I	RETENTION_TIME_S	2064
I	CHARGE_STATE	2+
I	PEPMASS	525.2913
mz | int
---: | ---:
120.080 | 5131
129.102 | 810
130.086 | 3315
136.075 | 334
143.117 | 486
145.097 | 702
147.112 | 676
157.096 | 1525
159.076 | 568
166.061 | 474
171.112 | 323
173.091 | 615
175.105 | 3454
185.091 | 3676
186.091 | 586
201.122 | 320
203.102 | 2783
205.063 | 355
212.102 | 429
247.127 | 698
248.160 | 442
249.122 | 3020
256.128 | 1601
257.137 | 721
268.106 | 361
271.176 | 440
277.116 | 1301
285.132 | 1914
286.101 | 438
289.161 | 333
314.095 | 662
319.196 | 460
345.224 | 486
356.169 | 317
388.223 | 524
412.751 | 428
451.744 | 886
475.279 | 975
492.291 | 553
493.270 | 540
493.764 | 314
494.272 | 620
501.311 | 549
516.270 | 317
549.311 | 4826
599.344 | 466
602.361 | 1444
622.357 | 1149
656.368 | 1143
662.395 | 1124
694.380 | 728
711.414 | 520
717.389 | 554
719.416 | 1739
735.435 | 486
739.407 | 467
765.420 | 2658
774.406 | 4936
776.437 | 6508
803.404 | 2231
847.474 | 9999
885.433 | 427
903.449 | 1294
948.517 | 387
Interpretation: TTAGGIGFAVR
Confidence in the match: high, 99%
Modifications: none; Precursor error: +1.4 ppm; Cleavages seen: 8 of 10; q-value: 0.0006; Organism: Caenorhabditis elegans; Order not shown by the fragments: A9-R11
Assignments: Imm-F = 120.080, int(GI-CO) = 143.117, int(TA-CO) = 145.097, int(GI) = 171.112, int(TA) = 173.091, a2 = 175.105, b2-H2O = 185.091, b2 = 203.102, b3-H2O = 256.128, y3 = 345.224, y4 = 492.291, y5 = 549.311, y6 = 662.395, y7 = 719.416, y8 = 776.437, y9 = 847.474, y10 = 948.517

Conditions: Sampled organism(s): Caenorhabditis elegans. Immunoprecipitation-mass spectrometry was used to identify protein components of PGL granules in heat-stressed Caenorhabditis elegans embryos. GFP::PGL-3 was pulled down with GFP-Trap beads from extracts of embryos grown at 26 °C and compared with a GFP-only control pull-down. The sample: material: embryos; treatment: heat stress (26 °C); extract: GFP-Trap immunoprecipitation. enzyme=trypsin. MS/MS on Orbitrap Exploris 480, fragmentation by HCD.